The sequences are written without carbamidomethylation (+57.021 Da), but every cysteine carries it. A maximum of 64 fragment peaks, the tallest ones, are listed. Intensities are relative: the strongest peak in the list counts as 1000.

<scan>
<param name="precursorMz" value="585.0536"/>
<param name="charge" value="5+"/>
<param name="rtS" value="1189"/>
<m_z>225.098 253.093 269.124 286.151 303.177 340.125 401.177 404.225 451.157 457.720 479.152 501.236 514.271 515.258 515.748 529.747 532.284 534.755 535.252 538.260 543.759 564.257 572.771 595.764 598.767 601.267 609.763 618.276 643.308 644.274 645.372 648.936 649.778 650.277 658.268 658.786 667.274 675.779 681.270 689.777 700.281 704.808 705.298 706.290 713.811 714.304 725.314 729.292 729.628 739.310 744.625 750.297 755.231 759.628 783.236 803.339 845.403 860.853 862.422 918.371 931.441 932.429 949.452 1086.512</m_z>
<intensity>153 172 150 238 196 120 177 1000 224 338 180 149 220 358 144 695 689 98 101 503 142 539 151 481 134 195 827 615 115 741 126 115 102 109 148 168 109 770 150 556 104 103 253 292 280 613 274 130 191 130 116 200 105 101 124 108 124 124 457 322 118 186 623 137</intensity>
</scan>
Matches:
1. ERDLERDSGCCVQN[+0.9840]DHSGCIQTQR (98%)
PTMs: deamidation on N14
Theoretical neutral mass: 2920.2247 Da
Error: +2.4 ppm
Bond coverage: 19 of 23
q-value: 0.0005
Taxon: Homo sapiens
Precursor neutral mass: 2920.232 Da
Stretches of unproven order: E1-R2, L4-E5, R6-D7, Q23-R24
Peak identities: [(225.098, "internal HS"), (253.093, "internal DH"), (269.124, "b2-NH3"), (286.151, "b2"), (303.177, "y2"), (340.125, "internal DHS"), (401.177, "b3"), (404.225, "y3"), (457.720, "b7 2+"), (501.236, "b8 2+"), (514.271, "y4-H2O"), (515.258, "y4-NH3"), (529.747, "b9 2+"), (532.284, "y4"), (534.755, "y9-H2O 2+"), (535.252, "y9-H2O 2+ iso1"), (543.759, "y9 2+"), (601.267, "y10 2+"), (609.763, "b10 2+"), (643.308, "b5"), (645.372, "y5"), (649.778, "y11-H2O 2+"), (650.277, "y11-NH3 2+"), (658.268, "b16 3+"), (658.786, "y11 2+"), (681.270, "b11-NH3 2+"), (689.777, "b11 2+"), (706.290, "b18 3+"), (713.811, "y12-H2O 2+"), (714.304, "y12-NH3 2+"), (739.310, "b12 2+"), (759.628, "b19 3+"), (803.339, "b13 2+"), (860.853, "b14 2+"), (862.422, "y7"), (918.371, "b15 2+"), (931.441, "y8-H2O"), (932.429, "y8-NH3"), (949.452, "y8"), (1086.512, "y9")]

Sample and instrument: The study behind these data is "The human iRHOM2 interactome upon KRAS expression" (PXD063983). The sample comes from Homo sapiens. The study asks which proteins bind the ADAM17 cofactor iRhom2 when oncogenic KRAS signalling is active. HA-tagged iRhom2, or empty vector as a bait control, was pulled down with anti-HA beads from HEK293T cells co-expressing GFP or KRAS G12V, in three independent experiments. Conditions of this sample: material: cells (anti-HA immunoprecipitate); genotype: HA-iRhom2 wild type; treatment: KRAS G12V expression; medium: DMEM high glucose with 10% FBS; extract: anti-HA pull-down, on-bead tryptic digest. Cleavage enzyme: trypsin. Instrument and fragmentation method: Q Exactive, HCD.